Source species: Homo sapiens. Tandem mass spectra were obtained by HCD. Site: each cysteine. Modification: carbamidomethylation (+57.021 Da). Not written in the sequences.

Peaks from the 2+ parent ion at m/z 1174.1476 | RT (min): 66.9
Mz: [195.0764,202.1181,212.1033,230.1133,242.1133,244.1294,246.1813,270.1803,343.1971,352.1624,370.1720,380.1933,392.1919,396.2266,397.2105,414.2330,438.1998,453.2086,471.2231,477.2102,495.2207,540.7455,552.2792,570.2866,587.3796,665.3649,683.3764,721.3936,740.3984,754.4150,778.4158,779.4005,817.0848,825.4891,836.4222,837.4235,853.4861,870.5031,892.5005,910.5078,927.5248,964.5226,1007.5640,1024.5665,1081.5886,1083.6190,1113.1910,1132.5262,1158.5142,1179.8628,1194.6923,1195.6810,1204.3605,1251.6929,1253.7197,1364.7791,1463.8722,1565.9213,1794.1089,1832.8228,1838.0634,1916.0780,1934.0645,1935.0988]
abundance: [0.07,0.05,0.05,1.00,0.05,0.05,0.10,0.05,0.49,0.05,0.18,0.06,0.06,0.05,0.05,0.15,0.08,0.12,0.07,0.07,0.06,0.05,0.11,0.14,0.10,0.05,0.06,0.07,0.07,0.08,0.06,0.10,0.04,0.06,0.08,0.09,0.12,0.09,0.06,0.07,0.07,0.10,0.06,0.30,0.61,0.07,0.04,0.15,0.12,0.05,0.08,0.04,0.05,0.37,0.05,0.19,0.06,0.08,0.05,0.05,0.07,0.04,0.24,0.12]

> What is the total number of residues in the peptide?
It contains 24 residues.

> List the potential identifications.
TQIAPGSQTVLGIGPGPADLIDKV
Posterior probability: 0.99
Runners-up: none

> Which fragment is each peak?
246.1813: y2; 587.3796: y5; 870.5031: y8; 927.5248: y9; 1024.5665: y10; 1081.5886: y11; 1251.6929: y13; 1364.7791: y14; 1934.0645: y20; 230.1133: b2; 343.1971: b3; 414.2330: b4; 212.1033: b2-H2O; 396.2266: b4-H2O; 397.2105: b4-NH3; 202.1181: a2; 242.1133: PGS internal; 244.1294: DK internal; 270.1803: VLG internal; 370.1720: PGSQ internal; 438.1998: PGPAD internal; 471.2231: PGSQT internal; 570.2866: PGSQTV internal

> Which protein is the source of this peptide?
Peptidyl-tRNA hydrolase 2, mitochondrial (PTRH2, Q9Y3E5), residues 149 to 172.

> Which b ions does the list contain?
b2, b3 and b4.

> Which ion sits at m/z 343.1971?
It is b3 at m/z 343.1971: the first 3 residues (TQI), charge 1+.

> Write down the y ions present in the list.
y2, y5, y8, y9, y10, y11, y13, y14 and y20.